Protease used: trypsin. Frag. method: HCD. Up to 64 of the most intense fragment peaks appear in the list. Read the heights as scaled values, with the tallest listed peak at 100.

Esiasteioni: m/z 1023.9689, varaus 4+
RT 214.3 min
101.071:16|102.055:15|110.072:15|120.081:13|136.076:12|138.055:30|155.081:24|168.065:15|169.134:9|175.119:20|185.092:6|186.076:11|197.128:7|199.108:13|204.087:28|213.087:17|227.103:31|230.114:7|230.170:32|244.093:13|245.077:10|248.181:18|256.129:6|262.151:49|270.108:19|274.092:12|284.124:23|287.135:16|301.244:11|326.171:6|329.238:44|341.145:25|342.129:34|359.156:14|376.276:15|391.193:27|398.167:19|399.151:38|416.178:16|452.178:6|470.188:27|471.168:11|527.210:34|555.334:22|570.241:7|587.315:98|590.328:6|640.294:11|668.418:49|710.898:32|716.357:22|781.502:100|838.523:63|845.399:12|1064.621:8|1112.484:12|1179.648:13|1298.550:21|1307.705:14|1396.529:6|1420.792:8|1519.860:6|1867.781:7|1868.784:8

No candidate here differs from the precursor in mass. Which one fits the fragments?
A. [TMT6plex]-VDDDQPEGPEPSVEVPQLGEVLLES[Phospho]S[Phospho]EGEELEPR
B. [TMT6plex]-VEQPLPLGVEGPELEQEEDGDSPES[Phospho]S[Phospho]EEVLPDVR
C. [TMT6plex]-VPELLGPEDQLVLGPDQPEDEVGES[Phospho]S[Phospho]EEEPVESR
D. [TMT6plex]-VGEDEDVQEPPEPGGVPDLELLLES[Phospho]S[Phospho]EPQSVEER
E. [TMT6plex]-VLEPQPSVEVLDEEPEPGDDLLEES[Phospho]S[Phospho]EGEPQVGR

Answer: C

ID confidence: near certain, 99%
Explained peaks:
101.071 → immonium Q
102.055 → immonium E
155.081 → internal GP
169.134 → internal PV-CO
175.119 → y1
185.092 → internal PD-CO
197.128 → internal PV
199.108 → internal PE-CO
213.087 → internal PD
227.103 → internal PE
230.170 → tag ion
244.093 → internal DQ
245.077 → internal ED
262.151 → y2
270.108 → internal GPD
284.124 → internal GPE
301.244 → a1
326.171 → internal EPV
329.238 → b1
341.145 → internal PDQ
342.129 → internal PED
391.193 → y3
398.167 → internal GPDQ
399.151 → internal GPED
470.188 → internal PEDQ
555.334 → b3
570.241 → internal PEDEV
587.315 → y5
668.418 → b4
716.357 → y6
781.502 → b5
838.523 → b6
845.399 → y7
1064.621 → b8
1179.648 → b9
1307.705 → b10
1396.529 → y12-H3PO4
1420.792 → b11
1519.860 → b12